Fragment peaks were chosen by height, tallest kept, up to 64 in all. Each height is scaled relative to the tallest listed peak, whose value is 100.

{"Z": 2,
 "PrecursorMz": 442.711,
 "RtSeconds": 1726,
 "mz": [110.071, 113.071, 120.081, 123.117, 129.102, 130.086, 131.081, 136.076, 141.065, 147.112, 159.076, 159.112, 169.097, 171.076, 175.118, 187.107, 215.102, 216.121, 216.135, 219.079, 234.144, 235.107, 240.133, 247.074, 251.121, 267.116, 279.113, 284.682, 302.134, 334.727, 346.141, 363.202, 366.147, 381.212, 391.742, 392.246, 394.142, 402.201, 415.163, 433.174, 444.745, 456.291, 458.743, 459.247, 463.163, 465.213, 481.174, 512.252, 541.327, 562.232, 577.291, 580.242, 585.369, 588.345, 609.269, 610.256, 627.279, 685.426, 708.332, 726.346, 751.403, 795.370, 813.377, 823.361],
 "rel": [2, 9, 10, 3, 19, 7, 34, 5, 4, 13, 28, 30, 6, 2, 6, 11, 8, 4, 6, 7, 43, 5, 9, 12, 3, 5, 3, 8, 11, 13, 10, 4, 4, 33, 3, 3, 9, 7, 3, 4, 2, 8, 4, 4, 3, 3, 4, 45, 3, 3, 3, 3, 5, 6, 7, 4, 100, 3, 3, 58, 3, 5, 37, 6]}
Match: ASVDMFSK
Certainty: confident
Modifications: none | Chemical formula: C38H61N9O13S | Monoisotopic mass: 883.4110 Da | Intensity explained: 82% | Cleavages seen: 7 of 7 | Taxon: Homo sapiens | Neutral mass: 883.407 Da | Order not shown by the fragments: none
Assignments: 147.112: y1 +K, 234.144: y2 +S, 381.212: y3 +F, 512.252: y4 +M, 627.279: y5 +D, 726.346: y6 +V, 813.377: y7 +S, 159.076: b2 +AS, 129.102: y1-H2O, 130.086: y1-NH3, 216.135: y2-H2O, 363.202: y3-H2O, 609.269: y5-H2O, 610.256: y5-NH3, 708.332: y6-H2O, 795.370: y7-H2O, 141.065: b2-H2O, 240.133: b3-H2O, 131.081: a2, 159.112: SV-CO internal, 169.097: SV-H2O internal, 187.107: SV internal, 215.102: VD internal, 219.079: DM-CO internal, 235.107: FS internal, 247.074: DM internal, 251.121: MF-CO internal, 279.113: MF internal, 302.134: SVD internal, 346.141: VDM internal, 366.147: MFS internal, 394.142: DMF internal, 433.174: SVDM internal, 481.174: DMFS internal, 120.081: imm. F

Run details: Material from Homo sapiens was analysed. Peptide fragmentation: HCD.